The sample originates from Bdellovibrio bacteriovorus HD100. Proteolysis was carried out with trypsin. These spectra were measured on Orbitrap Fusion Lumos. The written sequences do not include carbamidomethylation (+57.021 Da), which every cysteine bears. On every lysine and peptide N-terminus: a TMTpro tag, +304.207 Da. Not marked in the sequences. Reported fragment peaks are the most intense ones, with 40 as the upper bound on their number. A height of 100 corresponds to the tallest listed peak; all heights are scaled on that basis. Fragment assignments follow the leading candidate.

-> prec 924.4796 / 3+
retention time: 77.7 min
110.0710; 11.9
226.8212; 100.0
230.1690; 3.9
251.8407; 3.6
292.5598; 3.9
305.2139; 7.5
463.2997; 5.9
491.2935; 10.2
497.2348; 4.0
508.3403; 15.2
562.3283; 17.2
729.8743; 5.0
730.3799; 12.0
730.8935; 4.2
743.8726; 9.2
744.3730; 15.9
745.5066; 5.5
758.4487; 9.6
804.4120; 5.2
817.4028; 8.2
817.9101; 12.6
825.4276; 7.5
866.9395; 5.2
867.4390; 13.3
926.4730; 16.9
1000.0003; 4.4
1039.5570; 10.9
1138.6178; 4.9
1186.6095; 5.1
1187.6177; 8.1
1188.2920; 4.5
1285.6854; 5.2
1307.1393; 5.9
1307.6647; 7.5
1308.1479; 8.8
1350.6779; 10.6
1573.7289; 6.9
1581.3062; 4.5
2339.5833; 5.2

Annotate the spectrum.
y2: 508.34
y5: 825.43
y6: 926.47
y7: 1039.56
y8: 1138.62
y9: 1285.69
b1: 491.29
b2: 562.33
b4: 758.45
b9: 1186.61
b11 2+: 743.87
b12 2+: 817.40
b13 2+: 866.94
a1: 463.30
int. PVGGAD: 497.23
imm H: 110.07
whole tag: 305.21
b11 2+ 13C: 744.37
b12 2+ 13C: 817.91

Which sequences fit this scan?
{"WAPVGGADQYHFVLTSDDGK": 0.99}

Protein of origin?
Fibronectin type-III domain-containing protein (Bd1117, Q6MNW3), residues 130 to 149.